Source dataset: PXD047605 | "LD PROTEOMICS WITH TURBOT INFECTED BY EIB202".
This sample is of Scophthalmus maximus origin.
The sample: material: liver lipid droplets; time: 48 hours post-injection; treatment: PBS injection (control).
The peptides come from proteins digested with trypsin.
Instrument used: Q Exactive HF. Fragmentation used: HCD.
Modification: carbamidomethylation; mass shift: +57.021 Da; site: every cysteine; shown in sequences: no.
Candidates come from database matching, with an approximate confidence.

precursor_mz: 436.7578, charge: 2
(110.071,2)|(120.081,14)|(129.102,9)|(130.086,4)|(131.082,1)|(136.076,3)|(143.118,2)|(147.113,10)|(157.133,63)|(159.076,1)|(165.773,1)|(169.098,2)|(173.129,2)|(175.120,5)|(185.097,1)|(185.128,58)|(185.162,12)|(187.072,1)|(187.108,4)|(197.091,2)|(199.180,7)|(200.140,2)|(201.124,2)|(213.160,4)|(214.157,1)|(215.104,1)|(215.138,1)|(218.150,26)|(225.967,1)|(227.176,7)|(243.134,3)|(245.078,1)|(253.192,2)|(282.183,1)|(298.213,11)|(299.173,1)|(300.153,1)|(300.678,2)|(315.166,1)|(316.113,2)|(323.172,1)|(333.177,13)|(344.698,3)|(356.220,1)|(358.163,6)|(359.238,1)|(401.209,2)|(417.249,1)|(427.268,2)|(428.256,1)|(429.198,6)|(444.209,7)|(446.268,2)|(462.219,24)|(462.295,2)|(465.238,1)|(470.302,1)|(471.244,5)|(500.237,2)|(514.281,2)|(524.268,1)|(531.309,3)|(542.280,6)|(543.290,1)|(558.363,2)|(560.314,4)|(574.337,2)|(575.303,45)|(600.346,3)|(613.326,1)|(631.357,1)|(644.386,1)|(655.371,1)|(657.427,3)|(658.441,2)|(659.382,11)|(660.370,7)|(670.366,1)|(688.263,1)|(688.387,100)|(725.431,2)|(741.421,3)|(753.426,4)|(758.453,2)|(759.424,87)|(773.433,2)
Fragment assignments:
m/z 129.10: y1-H2O
m/z 130.09: y1-NH3
m/z 147.11: y1
m/z 157.13: a2
m/z 159.08: int. DA-CO
m/z 185.13: b2
m/z 187.07: int. DA
m/z 199.18: int. LL-CO
m/z 200.14: y2-H2O
m/z 201.12: y2-NH3
m/z 215.14: int. LE-CO
m/z 218.15: y2
m/z 227.18: int. LL
m/z 243.13: int. LE
m/z 245.08: int. ED
m/z 298.21: b3
m/z 315.17: y3-H2O
m/z 316.11: int. EDA
m/z 333.18: y3
m/z 344.70: y6++
m/z 356.22: int. LLE
m/z 358.16: int. LED
m/z 429.20: int. LEDA
m/z 444.21: y4-H2O
m/z 462.22: y4
m/z 471.24: int. LLED
m/z 575.30: y5
m/z 655.37: b6
m/z 688.39: y6
m/z 741.42: y7-H2O
m/z 759.42: y7
Rank 1: IALLEDAK [0.99]
Mods: none; Formula: C39H69N9O13; Calculated mass: 871.5015 Da; Precursor mass error: -0.5 ppm; Explained intensity: 78%; Neutral mass: 871.501 Da